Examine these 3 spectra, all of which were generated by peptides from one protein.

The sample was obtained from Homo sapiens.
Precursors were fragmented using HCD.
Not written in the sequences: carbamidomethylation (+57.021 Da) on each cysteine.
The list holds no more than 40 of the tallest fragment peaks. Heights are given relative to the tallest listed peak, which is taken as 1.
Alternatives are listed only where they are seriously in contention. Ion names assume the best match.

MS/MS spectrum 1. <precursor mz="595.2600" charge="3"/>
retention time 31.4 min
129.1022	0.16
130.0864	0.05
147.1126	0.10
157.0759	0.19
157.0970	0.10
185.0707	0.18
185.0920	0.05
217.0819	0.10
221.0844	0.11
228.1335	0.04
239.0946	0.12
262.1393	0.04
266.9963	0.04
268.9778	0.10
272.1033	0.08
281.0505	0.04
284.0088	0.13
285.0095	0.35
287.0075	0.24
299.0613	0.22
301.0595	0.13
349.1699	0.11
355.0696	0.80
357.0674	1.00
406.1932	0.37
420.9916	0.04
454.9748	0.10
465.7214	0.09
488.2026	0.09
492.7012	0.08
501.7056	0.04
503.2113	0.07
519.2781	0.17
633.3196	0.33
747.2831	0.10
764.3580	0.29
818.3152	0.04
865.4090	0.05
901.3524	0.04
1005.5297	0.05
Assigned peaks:
- 147.1126: y1 +K
- 262.1393: y2 +D
- 349.1699: y3 +S
- 406.1932: y4 +G
- 519.2781: y5 +I
- 633.3196: y6 +N
- 764.3580: y7 +M
- 865.4090: y8 +T
- 488.2026: b4
- 747.2831: b7 +DSG
- 818.3152: b8 +A
- 129.1022: y1-H2O
- 130.0864: y1-NH3
- 901.3524: b9-H2O
- 501.7056: b10-H2O++
- 217.0819: a2
Peptide call: DEKDDSGATTMNIGSDK
Probability: 0.99

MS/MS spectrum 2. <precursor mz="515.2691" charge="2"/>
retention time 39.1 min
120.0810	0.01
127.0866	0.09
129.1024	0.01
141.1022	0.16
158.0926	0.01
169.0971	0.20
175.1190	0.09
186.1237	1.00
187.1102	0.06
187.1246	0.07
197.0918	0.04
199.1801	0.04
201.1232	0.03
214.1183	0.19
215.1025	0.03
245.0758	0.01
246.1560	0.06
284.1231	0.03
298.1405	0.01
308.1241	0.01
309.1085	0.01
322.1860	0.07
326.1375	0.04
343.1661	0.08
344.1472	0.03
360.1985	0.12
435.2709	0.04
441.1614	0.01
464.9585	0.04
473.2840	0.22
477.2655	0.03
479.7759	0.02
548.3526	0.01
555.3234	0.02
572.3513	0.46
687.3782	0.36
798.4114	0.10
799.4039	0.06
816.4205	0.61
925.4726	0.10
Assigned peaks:
- 175.1190: y1 +R
- 246.1560: y2 +A
- 360.1985: y3 +N
- 473.2840: y4 +L
- 572.3513: y5 +V
- 687.3782: y6 +D
- 816.4205: y7 +E
- 214.1183: b2 +NV
- 158.0926: y1-NH3
- 555.3234: y5-NH3
- 798.4114: y7-H2O
- 197.0918: b2-NH3
- 326.1375: b3-NH3
- 441.1614: b4-NH3
- 186.1237: a2
- 215.1025: internal DV
- 245.0758: internal ED
- 344.1472: internal VED
- 187.1246: a2 isotope
Peptide call: NVEDVLNAR
Probability: 0.99

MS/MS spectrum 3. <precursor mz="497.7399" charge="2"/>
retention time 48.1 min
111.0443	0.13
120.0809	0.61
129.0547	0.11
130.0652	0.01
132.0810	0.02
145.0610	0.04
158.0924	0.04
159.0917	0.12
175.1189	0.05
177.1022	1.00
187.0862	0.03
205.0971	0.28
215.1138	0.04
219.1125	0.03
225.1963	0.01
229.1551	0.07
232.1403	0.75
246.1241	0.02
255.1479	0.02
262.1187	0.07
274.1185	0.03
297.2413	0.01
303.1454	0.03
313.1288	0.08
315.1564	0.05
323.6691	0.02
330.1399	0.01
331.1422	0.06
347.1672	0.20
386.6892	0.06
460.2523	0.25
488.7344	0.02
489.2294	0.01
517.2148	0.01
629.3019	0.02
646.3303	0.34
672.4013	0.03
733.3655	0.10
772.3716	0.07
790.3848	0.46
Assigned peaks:
- 175.1189: y1 +R
- 232.1403: y2 +G
- 347.1672: y3 +D
- 460.2523: y4 +L
- 646.3303: y5 +W
- 323.6691: y5++
- 733.3655: y6 +S
- 790.3848: y7 +G
- 205.0971: b2 +GF
- 262.1187: b3 +G
- 158.0924: y1-NH3
- 215.1138: y2-NH3
- 330.1399: y3-NH3
- 629.3019: y5-NH3
- 315.1564: y5-NH3++
- 772.3716: y7-H2O
- 386.6892: y7-H2O++
- 187.0862: b2-H2O
- 331.1422: b4-H2O
- 517.2148: b5-H2O
- 177.1022: a2
- 488.7344: parent-H2O++
- 489.2294: parent-NH3++
- 145.0610: internal GS
- 246.1241: internal SW-CO
- 274.1185: internal SW
- 120.0809: F immonium
- 159.0917: W immonium
Peptide call: GFGSWLDGR
Probability: 0.99

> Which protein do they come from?
Coiled-coil domain-containing protein 43 (CCDC43, Q96MW1).

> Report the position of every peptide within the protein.
GFGSWLDGR (21-29), DEKDDSGATTMNIGSDK (146-162), NVEDVLNAR (169-177).

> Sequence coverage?
35 of its 224 residues (16%).